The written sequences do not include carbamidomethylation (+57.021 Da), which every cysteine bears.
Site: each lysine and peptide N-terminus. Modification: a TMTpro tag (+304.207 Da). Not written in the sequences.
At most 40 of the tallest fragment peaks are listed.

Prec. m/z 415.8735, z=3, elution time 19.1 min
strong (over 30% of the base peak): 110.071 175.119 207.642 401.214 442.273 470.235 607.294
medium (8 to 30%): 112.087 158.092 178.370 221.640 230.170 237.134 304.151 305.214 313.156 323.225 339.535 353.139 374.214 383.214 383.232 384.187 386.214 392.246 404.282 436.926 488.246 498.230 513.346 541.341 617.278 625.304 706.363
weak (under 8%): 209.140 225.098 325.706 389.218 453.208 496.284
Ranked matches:
1) HVHS[Phospho]PER, probability 99%
Modified residues: phosphorylation on S4; Formula: C44[13C]7H82N15[15N]2O17P; Calculated monoisotopic mass: 1244.5988 Da; Mass error: -0.1 ppm; Organism: Mus musculus; Observed mass: 1244.599 Da; Order not fixed by the main ion series: H3-S4, P5-E6
Peak annotations: immonium H (110.07) | immonium R-NH3 (112.09) | y1-NH3 (158.09) | y1 (175.12) | VH-CO internal (209.14) | b1++ (221.64) | VH internal (237.13) | y5-H3PO4++ (304.15) | tag ion (305.21) | y5++ (353.14) | b4-H3PO4++ (374.21) | precursor-H3PO4+++ (383.21) | y3-NH3 (384.19) | y3 (401.21) | b1 (442.27) | y4-H3PO4 (470.24) | a2 (513.35) | b2 (541.34) | y5-H3PO4 (607.29) | y6-H3PO4 (706.36)

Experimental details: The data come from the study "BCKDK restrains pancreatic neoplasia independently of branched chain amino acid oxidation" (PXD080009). Derived from Mus musculus. The sample: material: pancreas tissue; extract: phosphopeptide enrichment (Fe-NTA). Digestion was done with trypsin. Precursors were fragmented using HCD; instrument: Orbitrap Fusion Lumos.